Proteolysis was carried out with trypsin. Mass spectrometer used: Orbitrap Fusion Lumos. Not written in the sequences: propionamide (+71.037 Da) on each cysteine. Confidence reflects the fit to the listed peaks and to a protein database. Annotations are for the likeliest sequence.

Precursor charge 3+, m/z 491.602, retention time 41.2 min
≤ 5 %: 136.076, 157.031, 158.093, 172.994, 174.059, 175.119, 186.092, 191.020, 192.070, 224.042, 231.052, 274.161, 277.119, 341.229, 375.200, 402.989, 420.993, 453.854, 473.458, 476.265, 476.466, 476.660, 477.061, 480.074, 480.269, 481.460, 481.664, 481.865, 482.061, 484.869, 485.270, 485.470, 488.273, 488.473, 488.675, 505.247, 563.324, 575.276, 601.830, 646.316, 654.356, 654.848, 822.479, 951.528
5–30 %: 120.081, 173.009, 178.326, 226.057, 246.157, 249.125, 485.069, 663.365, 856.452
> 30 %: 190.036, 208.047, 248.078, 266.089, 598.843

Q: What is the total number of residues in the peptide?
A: The peptide is 13 residues long.

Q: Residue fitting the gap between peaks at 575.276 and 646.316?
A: The observed gap, 71.040, agrees with the residue mass of alanine (A), 71.037.

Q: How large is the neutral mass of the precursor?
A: 1471.784 Da, where the mass equals 3 times (m/z − 1.00728).

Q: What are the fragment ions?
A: 120.08 is immonium F | 158.09 is y1-NH3 | 175.12 is y1 | 246.16 is y2 | 249.13 is a2 | 277.12 is b2 | 341.23 is internal-ALR | 375.20 is y3 | 563.32 is y10++ | 575.28 is y5 | 598.84 is y11++ | 646.32 is y6 | 654.36 is y12-H2O++ | 654.85 is y12-NH3++ | 663.37 is y12++ | 856.45 is y8

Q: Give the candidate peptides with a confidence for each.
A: FEALRPLAAEEAR (almost certain)

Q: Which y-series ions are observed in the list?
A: y1, y2, y3, y5, y6, y8, y10, y11 and y12.

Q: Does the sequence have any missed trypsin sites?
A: Zero.